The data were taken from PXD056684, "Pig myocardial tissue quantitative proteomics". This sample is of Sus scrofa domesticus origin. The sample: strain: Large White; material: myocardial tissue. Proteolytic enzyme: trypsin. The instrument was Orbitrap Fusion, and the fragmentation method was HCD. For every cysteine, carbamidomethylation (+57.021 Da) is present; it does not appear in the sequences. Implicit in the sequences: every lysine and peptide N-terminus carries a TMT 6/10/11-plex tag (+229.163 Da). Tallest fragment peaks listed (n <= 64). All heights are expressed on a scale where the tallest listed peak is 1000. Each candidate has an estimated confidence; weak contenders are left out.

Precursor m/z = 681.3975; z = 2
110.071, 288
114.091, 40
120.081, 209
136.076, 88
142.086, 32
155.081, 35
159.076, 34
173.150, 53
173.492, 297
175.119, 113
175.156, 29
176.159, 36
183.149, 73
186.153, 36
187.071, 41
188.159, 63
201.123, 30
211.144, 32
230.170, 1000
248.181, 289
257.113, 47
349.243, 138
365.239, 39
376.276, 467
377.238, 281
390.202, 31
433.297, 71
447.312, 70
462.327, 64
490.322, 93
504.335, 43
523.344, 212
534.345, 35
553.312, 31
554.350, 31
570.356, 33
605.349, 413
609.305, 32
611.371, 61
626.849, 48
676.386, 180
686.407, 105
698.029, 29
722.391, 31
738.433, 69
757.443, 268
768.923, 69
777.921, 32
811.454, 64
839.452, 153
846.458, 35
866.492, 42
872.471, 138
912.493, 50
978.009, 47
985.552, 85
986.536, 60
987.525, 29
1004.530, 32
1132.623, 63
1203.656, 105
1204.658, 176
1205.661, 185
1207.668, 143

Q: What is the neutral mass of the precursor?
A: 1360.780 Da. Working: subtract the proton mass 1.00728 from the m/z, then multiply by 2.

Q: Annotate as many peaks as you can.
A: 376.28 = y1 +K, 523.34 = y2 +F, 686.41 = y3 +Y, 757.44 = y4 +A, 872.47 = y5 +D, 985.55 = y6 +I, 377.24 = b1 +F, 490.32 = b2 +I, 605.35 = b3 +D, 676.39 = b4 +A, 839.45 = b5 +Y, 349.24 = a1, 462.33 = a2, 811.45 = a5, 159.08 = internal DA-CO, 187.07 = internal DA, 120.08 = imm(F), 136.08 = imm(Y), 230.17 = cleaved tag

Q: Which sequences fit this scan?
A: FIDAYFK (confident)